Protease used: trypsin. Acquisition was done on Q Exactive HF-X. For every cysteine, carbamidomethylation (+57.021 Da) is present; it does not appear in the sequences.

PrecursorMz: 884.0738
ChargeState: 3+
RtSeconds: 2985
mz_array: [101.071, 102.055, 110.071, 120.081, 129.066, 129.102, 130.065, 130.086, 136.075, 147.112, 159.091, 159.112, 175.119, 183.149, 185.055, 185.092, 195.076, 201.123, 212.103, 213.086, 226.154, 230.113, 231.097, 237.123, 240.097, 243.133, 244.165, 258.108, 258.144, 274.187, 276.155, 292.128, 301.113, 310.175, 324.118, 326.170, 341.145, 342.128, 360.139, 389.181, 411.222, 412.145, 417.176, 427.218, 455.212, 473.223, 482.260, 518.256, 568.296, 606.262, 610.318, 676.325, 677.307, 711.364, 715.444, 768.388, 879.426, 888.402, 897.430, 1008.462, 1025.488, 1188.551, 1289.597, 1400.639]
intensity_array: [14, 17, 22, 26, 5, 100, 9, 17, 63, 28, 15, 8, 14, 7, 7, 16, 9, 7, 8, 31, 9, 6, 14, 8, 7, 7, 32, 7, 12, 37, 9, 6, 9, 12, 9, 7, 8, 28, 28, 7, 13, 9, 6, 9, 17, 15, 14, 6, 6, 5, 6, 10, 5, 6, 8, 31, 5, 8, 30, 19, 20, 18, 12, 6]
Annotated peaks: y1 +K (147.112), y2 +Y (310.175), y3 +T (411.222), y4 +A (482.260), y5 +Q (610.318), y6 +T (711.364), y7 +G (768.388), y8 +E (897.430), y9 +Q (1025.488), y10 +Y (1188.551), y11 +T (1289.597), b2 +ET (231.097), b3 +E (360.139), b4 +I (473.223), y1-H2O (129.102), y1-NH3 (130.086), y8-H2O (879.426), y9-NH3 (1008.462), y12-NH3 (1400.639), b2-H2O (213.086), b3-H2O (342.128), b4-H2O (455.212), b5-H2O (568.296), a1 (102.055), int(LS) (201.123), int(QT-H2O) (212.103), int(QT) (230.113), int(EQ-H2O) (240.097), int(EI) (243.133), int(EQ) (258.108), int(LSG) (258.144), int(YQ) (292.128), int(WTE) (417.176), Q immonium (101.071), Y immonium (136.075), W immonium (159.091)
Likeliest peptide: ETEILSGSWTEQTYQEGTQATYK - 99%
Modified residues: none
Molecular formula: C115H172N28O44
Monoisotopic mass: 2649.2082 Da
Matched intensity: 67%
Backbone bonds with an ion: 14 of 22
Measured neutral mass: 2649.200 Da
Order not fixed by the main ion series: E1-T2, L5-Q12